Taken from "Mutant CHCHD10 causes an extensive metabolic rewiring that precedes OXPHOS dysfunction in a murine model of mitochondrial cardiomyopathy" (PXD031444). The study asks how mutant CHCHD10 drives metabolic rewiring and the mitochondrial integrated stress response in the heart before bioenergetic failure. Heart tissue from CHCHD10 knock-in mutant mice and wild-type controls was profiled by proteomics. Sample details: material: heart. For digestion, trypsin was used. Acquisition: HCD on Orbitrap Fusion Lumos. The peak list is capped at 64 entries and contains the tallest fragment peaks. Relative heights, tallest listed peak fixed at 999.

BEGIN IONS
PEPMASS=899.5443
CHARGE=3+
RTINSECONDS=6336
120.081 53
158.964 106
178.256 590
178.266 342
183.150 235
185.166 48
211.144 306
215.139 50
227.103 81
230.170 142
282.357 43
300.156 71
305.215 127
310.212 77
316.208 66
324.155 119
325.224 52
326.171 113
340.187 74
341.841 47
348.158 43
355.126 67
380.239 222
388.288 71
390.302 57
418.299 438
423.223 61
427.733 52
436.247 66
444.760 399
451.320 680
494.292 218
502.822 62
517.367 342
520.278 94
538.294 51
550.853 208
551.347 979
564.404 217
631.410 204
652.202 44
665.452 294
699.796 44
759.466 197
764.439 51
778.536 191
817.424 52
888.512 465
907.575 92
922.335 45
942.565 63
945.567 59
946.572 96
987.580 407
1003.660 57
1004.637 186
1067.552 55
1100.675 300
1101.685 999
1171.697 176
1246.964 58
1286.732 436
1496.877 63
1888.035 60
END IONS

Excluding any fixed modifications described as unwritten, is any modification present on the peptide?
Affirmative: a TMTpro tag on the N-terminus, deamidation on Q15 and a TMTpro tag on K19.

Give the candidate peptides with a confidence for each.
[TMTpro]-LVNQEVLADPLVPPQ[Deamidated]LTIK[TMTpro] (confidence 99%)

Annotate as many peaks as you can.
{"183.150": "int PL-CO", "211.144": "int PL", "215.139": "int LT", "227.103": "int PQ[Deamidated]", "300.156": "int LAD", "305.215": "cleaved tag", "310.212": "int PLV", "324.155": "int PPQ[Deamidated]", "326.171": "int DPL", "340.187": "int PQ[Deamidated]L", "390.302": "a1", "418.299": "b1", "423.223": "int VPPQ[Deamidated]", "451.320": "y1", "502.822": "y6++", "517.367": "b2", "551.347": "y7++", "564.404": "y2", "631.410": "b3", "665.452": "y3", "759.466": "b4", "778.536": "y4", "888.512": "b5", "907.575": "y5", "987.580": "b6", "1004.637": "y6", "1101.685": "y7", "1171.697": "b8", "1286.732": "b9", "1496.877": "b11"}

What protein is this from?
NADH-ubiquinone oxidoreductase 75 kDa subunit, mitochondrial (Ndufs1, Q91VD9), residues 674 to 692.

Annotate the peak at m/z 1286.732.
mz=1286.732; ion=b9; description=the first 9 residues (LVNQEVLAD), charge 1+